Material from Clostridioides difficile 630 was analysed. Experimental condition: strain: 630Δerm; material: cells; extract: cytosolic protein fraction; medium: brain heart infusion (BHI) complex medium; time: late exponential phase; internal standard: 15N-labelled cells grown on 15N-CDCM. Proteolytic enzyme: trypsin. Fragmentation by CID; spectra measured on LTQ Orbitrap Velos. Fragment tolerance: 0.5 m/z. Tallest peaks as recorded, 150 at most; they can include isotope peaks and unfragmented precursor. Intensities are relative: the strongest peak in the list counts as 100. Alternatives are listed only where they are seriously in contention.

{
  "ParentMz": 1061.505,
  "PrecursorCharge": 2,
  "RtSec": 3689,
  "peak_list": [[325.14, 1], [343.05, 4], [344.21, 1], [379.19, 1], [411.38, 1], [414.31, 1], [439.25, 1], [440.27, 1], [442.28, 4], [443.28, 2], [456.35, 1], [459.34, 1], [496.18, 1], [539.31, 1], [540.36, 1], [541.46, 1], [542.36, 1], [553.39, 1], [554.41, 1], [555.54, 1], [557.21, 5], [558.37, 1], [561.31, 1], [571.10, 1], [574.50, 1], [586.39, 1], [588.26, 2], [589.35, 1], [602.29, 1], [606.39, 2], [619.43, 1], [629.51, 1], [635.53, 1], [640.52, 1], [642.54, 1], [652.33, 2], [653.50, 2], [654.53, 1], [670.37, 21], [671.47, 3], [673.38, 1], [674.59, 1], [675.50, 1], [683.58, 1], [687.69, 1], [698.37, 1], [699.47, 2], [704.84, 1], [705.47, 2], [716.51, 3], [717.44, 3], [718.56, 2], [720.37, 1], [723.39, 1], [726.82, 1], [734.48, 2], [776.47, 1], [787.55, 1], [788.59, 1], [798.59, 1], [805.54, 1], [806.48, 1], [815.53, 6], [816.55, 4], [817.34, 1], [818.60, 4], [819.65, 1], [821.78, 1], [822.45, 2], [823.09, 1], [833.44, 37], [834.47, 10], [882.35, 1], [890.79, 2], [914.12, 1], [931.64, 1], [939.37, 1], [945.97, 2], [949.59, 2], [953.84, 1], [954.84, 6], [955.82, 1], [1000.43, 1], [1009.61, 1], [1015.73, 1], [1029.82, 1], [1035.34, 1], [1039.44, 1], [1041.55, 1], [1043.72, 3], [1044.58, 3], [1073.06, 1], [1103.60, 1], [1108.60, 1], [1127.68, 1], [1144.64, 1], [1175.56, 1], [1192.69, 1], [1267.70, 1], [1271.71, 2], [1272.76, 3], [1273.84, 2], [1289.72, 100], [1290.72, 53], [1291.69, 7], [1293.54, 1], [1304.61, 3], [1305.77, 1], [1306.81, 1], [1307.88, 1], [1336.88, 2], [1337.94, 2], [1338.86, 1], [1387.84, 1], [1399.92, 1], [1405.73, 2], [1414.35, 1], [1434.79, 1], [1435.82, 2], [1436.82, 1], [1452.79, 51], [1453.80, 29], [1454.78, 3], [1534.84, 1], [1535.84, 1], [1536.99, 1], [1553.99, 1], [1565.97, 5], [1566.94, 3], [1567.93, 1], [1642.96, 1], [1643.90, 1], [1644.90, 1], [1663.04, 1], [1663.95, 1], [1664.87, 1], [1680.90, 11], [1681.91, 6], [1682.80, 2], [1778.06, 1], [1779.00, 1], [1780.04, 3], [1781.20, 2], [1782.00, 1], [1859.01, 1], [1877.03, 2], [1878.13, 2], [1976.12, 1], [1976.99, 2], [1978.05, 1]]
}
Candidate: DVQVDIYPENMTEENVVK
Certainty: 0.99
Modified residues: none | Share of listed intensity explained: 74% | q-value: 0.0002 | Measured neutral mass: 2120.995 Da
Annotation: 442.28: b4, 557.21: b5, 558.37: b5 iso1, 670.37: b6, 671.47: b6 iso1, 717.44: y6, 718.56: y6 iso1, 815.53: b7-H2O, 818.60: y7, 819.65: y7 iso1, 833.44: b7, 834.47: b7 iso1, 890.79: y15++, 949.59: y8, 1271.71: y11-H2O, 1272.76: y11-NH3, 1273.84: y11-NH3 iso1, 1289.72: y11, 1290.72: y11 iso1, 1304.61: b11, 1305.77: b11 iso1, 1405.73: b12, 1452.79: y12, 1453.80: y12 iso1, 1565.97: y13, 1566.94: y13 iso1, 1680.90: y14, 1681.91: y14 iso1, 1780.04: y15, 1781.20: y15 iso1, 1877.03: b16, 1878.13: b16 iso1